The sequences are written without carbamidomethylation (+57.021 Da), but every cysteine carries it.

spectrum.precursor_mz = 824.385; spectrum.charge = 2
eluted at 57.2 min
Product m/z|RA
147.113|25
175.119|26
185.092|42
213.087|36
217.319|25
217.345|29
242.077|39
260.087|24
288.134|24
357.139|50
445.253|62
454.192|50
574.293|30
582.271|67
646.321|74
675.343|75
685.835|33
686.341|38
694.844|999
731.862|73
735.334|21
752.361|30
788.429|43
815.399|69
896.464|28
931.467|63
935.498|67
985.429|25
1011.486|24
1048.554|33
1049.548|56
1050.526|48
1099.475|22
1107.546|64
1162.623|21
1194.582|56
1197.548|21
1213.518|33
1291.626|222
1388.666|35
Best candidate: GSDPPSGDFLTEGGGVR (almost certain, 99%)
Modified residues: none
Molecular formula: C69H106N20O27
Matched intensity: 76%
Bond coverage: 12 of 16
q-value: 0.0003
Species: Bos taurus
Order not fixed by the main ion series: G1-S2, G13-V16
Fragment matches:
m/z 175.119: y1
m/z 185.092: internal PS
m/z 213.087: internal DP
m/z 242.077: b3-H2O
m/z 260.087: b3
m/z 357.139: b4
m/z 445.253: y5
m/z 454.192: b5
m/z 574.293: y6
m/z 646.321: y13^2
m/z 675.343: y7
m/z 685.835: y14-H2O^2
m/z 686.341: y14-NH3^2
m/z 694.844: y14^2
m/z 752.361: y15^2
m/z 788.429: y8
m/z 935.498: y9
m/z 1050.526: y10
m/z 1107.546: y11
m/z 1194.582: y12
m/z 1291.626: y13
m/z 1388.666: y14

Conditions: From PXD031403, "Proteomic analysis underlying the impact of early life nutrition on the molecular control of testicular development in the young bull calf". Material from Bos taurus was analysed. Digested with trypsin. The measurements used Q Exactive as the mass spectrometer and HCD for fragmentation.